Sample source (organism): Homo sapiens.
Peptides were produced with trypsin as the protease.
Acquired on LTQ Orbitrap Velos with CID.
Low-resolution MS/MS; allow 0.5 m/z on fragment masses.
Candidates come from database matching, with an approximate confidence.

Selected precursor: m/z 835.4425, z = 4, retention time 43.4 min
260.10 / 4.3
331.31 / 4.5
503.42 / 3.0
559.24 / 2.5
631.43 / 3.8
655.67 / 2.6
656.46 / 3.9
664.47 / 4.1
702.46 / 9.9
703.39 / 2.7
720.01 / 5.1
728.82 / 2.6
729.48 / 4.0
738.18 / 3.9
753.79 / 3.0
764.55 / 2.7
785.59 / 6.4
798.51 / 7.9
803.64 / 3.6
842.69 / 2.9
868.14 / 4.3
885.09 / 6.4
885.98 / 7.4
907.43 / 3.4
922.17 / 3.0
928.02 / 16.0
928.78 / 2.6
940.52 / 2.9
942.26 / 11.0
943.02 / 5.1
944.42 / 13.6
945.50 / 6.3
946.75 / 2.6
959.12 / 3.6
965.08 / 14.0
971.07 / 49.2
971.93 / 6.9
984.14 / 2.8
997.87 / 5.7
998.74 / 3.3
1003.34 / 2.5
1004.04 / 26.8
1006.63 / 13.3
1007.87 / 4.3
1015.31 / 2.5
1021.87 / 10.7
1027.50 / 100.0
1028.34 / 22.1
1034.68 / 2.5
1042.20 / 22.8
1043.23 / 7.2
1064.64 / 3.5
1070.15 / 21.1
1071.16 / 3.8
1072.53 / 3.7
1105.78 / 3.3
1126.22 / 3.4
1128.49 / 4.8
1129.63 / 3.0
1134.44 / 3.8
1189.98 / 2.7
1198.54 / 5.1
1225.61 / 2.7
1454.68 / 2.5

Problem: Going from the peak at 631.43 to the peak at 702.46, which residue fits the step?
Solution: The difference is 71.03, which corresponds to alanine (A), residue mass 71.04.

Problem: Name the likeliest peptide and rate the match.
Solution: MQAVQEATRLKAEAELLQQQKELAQEQAR
Reliability: 99%

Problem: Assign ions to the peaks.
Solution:
m/z 631.43: y(5)+
m/z 702.46: y(6)+ +A
m/z 944.42: y(8)+ +EL
m/z 1072.53: y(9)+ +K
m/z 1006.63: y(17)++
m/z 1042.20: y(18)++ +A
m/z 928.02: y(24)+++
m/z 1027.50: y(27)+++ +AVQ
m/z 260.10: b(2)+ +MQ
m/z 1015.31: b(9)+
m/z 1128.49: b(10)+ +L
m/z 764.55: b(14)++
m/z 942.26: y(16)++ or b(17)++
m/z 1070.15: b(19)++ or y(28)+++
m/z 703.39: y(6)+ 13C
m/z 945.50: y(8)+ 13C
m/z 1129.63: b(10)+ 13C

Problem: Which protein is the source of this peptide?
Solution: Plectin (PLEC, Q15149), residues 2453 to 2481.

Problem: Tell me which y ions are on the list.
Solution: y5, y6, y8, y9, y17, y18, y24 and y27.